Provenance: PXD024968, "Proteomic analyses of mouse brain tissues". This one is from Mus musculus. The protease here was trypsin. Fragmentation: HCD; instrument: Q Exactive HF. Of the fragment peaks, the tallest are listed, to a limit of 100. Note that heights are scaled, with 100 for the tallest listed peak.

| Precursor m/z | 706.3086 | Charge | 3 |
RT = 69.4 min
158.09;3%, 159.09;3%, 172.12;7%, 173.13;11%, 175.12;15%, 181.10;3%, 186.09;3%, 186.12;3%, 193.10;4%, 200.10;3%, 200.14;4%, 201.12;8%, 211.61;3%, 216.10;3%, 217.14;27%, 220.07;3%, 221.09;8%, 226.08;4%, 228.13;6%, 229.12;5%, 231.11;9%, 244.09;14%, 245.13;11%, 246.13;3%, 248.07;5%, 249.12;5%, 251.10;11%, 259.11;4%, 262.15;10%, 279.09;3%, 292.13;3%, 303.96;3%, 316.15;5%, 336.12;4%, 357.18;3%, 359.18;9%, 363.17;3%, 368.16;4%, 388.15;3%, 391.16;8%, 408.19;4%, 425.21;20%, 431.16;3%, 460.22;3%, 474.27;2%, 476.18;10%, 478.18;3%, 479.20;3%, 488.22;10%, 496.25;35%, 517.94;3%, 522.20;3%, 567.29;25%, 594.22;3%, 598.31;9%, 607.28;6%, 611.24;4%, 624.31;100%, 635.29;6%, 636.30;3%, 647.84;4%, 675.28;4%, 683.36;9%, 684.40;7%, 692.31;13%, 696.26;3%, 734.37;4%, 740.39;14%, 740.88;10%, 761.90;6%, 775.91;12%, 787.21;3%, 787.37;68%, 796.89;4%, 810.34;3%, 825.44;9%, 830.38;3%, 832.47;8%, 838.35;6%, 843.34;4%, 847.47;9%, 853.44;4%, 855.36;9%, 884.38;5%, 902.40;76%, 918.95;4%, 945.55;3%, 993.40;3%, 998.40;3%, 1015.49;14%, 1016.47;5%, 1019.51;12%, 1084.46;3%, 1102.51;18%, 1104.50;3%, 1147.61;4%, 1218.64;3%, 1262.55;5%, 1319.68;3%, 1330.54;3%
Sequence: MINEFGYC[+57.0215]SLDYGAAYSR
Match confidence: 0.99
Also possible: none close
PTMs: carbamidomethylation on C8; Formula: C93H133N23O30S2; Calculated mass: 2115.9030 Da; Bond coverage: 16 of 17; Species: Mus musculus; Measured neutral mass: 2115.904 Da
Fragment assignments:
158.09 y1-17
173.13 int SL-28
175.12 y1
193.10 int GY-28
200.10 int GAA
200.14 int IN-28
201.12 int SL
216.10 int NE-28
217.14 a2
220.07 int C[+57.0215]S-28
221.09 int GY
226.08 int NE-18
228.13 int IN
229.12 int LD
244.09 int NE
245.13 b2
248.07 int C[+57.0215]S
251.10 int YS
262.15 y2
292.13 int YGA
316.15 int SLD
336.12 int DYG
357.18 int INE
359.18 b3
363.17 int YGAA
368.16 int FGY
391.16 int NEF
408.19 y3-17
425.21 y3
460.22 a4
476.18 int C[+57.0215]SLD
488.22 b4
496.25 y4
567.29 y5
607.28 y6-17
624.31 y6
635.29 b5
675.28 b6-17
692.31 b6
787.37 y7
838.35 b7-17
855.36 b7
884.38 y8-18
902.40 y8
1015.49 y9
1102.51 y10
1262.55 y11
1330.54 b11